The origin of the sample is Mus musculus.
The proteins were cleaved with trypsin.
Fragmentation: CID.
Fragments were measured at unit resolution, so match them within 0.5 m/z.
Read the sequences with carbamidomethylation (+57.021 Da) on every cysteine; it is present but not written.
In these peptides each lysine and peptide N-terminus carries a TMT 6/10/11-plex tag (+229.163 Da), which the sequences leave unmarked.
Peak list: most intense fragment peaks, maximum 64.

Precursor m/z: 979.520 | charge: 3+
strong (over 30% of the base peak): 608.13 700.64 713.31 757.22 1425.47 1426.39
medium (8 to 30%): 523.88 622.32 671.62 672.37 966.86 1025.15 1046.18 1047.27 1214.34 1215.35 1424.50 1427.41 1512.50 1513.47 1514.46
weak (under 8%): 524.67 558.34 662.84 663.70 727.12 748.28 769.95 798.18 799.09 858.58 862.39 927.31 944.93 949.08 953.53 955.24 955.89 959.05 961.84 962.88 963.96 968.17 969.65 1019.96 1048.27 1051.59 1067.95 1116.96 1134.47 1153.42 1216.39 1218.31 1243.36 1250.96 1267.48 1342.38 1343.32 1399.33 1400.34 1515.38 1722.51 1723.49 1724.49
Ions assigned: 1046.18 -> y9, 523.88 -> y9++, 1214.34 -> y11 +PA, 608.13 -> y11++, 1424.50 -> y13 +PI, 713.31 -> y13++, 1243.36 -> b9, 622.32 -> b9++, 1342.38 -> b10 +V, 671.62 -> b10++, 1399.33 -> b11 +G, 700.64 -> b11++, 1512.50 -> b12 +I, 757.22 -> b12++, 1722.51 -> b14 +PI, 1215.35 -> a9, 1400.34 -> b11 M+1
Hits:
- TPVAEEEEEVGIPIPAPGFLQVTER [90%]
Modified residues: only the fixed ones
Elemental formula: C129[13C]4H211N30[15N]O43
Calculated monoisotopic mass: 2935.5382 Da
Intensity explained: 57%
Cleavages seen: 6 of 24
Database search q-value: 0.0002
Protein: Dysbindin domain-containing protein 1 (Dbndd1, Q9CZ00)
Taxon: Mus musculus
Observed mass: 2935.538 Da